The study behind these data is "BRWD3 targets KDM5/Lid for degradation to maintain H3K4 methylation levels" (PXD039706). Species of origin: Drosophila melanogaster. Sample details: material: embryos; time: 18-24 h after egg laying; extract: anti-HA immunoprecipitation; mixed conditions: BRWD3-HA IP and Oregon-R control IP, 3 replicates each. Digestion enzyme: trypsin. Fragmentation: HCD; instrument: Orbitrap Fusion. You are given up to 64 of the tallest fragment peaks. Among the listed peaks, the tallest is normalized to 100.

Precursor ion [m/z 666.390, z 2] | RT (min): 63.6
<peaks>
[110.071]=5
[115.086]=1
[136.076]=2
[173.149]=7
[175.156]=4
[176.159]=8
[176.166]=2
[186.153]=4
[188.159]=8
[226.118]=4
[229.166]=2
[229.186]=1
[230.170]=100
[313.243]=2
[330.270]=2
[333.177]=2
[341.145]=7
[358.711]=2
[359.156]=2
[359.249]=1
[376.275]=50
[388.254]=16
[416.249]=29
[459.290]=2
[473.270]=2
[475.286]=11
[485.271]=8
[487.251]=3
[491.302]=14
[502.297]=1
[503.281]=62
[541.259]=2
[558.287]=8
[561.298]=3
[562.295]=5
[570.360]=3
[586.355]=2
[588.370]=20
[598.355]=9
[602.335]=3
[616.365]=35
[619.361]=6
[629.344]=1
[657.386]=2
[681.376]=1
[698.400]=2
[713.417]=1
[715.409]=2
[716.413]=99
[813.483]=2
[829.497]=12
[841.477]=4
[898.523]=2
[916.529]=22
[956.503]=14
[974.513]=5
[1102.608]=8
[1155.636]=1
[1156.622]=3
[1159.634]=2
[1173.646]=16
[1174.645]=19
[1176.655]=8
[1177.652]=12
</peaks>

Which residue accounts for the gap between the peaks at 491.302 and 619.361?
The gap is 128.059, which matches glutamine (Q), residue mass 128.059.

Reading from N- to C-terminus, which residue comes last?
K, that is, lysine.

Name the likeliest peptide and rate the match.
[+229.1629]-WSLPQDK[+229.1629] (prob. 99%)

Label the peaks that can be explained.
226.12 internal-PQ, 230.17 tag ion, 341.15 internal-PQD, 358.71 y4++, 359.25 y1-NH3, 376.28 y1, 388.25 a1, 416.25 b1, 475.29 a2, 485.27 b2-H2O, 491.30 y2, 503.28 b2, 588.37 a3, 598.36 b3-H2O, 602.34 y3-NH3, 616.37 b3, 619.36 y3, 657.39 precursor-H2O++, 698.40 y4-H2O, 713.42 b4, 716.41 y4, 813.48 a5, 829.50 y5, 841.48 b5, 898.52 y6-H2O, 916.53 y6, 956.50 b6